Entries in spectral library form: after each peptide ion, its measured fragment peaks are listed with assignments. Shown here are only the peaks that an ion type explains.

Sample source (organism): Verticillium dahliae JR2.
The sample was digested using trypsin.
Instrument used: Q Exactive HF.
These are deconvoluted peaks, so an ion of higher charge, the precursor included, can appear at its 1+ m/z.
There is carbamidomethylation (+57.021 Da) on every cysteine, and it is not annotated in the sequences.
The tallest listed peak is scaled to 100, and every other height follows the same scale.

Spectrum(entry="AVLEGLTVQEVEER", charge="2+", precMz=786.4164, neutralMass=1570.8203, peak_list=[(989.490,100.0,"y8"),(1159.594,73.3,"y10"),(171.113,68.4,"b2"),(143.118,61.4,"a2"),(789.374,49.6,"y6"),(888.441,48.7,"y7"),(300.156,38.9,"internal LEG"),(1288.639,36.2,"y11"),(284.197,35.2,"b3"),(243.134,30.2,"internal LE"),(175.119,27.7,"y1"),(304.162,24.0,"y2"),(661.316,22.7,"y5"),(215.139,21.0,"internal LT"),(532.274,21.0,"y4"),(1102.574,20.2,"y9"),(433.204,15.9,"y3"),(470.262,14.8,"b5"),(385.245,11.8,"a4"),(213.160,10.9,"internal VL"),(413.237,9.8,"b4"),(185.166,8.9,"internal VL-28"),(357.178,8.2,"internal VQE"),(772.352,7.5,"y6-17"),(254.150,7.0,"internal GLT-18"),(442.266,6.9,"a5"),(329.183,5.8,"internal TVQ"),(272.161,5.7,"internal GLT"),(201.124,5.6,"internal TV")])
Probability: 0.99

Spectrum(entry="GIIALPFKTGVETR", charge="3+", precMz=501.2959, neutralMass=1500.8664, peak_list=[(143.118,100.0,"a2"),(1034.563,79.3,"y9"),(662.347,56.2,"y6"),(790.440,46.4,"y7"),(185.128,43.9,"internal IA"),(276.167,41.6,"y2"),(217.134,39.5,"internal PF-28"),(157.134,32.3,"internal IA-28"),(937.510,24.3,"y8"),(561.299,23.6,"y5"),(171.113,22.3,"b2"),(284.197,20.8,"b3"),(245.128,17.4,"internal PF"),(373.224,13.9,"internal PFK"),(355.234,11.3,"b4"),(120.081,10.2,"immonium F"),(1147.652,10.0,"y10"),(175.119,9.4,"y1"),(327.240,6.8,"a4"),(183.149,5.1,"internal LP-28"),(211.144,4.8,"internal LP"),(1016.558,4.5,"y9-18"),(474.268,4.4,"internal PFKT"),(405.210,4.2,"y3"),(298.213,3.7,"internal IIA"),(666.391,3.6,"y12^2"),(504.281,2.2,"y4")])
Probability: 0.99

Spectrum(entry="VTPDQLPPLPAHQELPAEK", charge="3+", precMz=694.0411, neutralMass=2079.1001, peak_list=[(1426.767,100.0,"y13"),(341.145,75.5,"internal PDQ"),(1119.580,30.5,"y10"),(444.245,29.3,"y4"),(454.229,19.1,"internal PDQL"),(213.087,17.3,"internal PD"),(215.139,14.8,"internal EL-28"),(426.234,14.7,"y4-18"),(1329.714,14.4,"y12"),(308.197,13.8,"internal LPP"),(173.128,12.0,"a2"),(243.134,11.7,"internal EL"),(676.340,8.2,"internal PAHQEL"),(244.092,7.3,"internal DQ"),(185.092,7.0,"internal PD-28"),(201.123,6.0,"b2"),(147.113,5.7,"y1"),(557.330,5.6,"y5"),(298.139,5.4,"internal PAE"),(276.156,5.2,"y2"),(183.149,5.1,"internal LP-28"),(551.283,4.9,"y10-18^2"),(258.144,4.6,"y2-18"),(814.428,4.4,"y7"),(169.098,3.8,"internal PA"),(761.417,3.6,"y14-18^2"),(211.145,3.5,"internal LP")])
Probability: 0.99

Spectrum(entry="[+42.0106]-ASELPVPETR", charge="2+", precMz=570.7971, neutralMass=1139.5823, peak_list=[(698.384,100.0,"y6"),(312.119,47.1,"b3-18"),(330.128,31.2,"b3"),(102.056,30.0,"immonium E"),(199.071,29.2,"internal SE-18"),(217.082,22.0,"internal SE"),(502.261,18.5,"y4"),(183.077,17.1,"b2-18"),(276.167,16.7,"y2"),(201.087,14.9,"b2"),(86.097,13.2,"immonium L/I"),(175.119,12.6,"y1"),(169.133,10.0,"internal PV-28"),(197.128,4.3,"internal PV"),(302.135,4.2,"a3"),(485.237,4.2,"y4-17"),(227.103,3.4,"internal PE"),(811.464,3.1,"y7")])
Probability: 0.99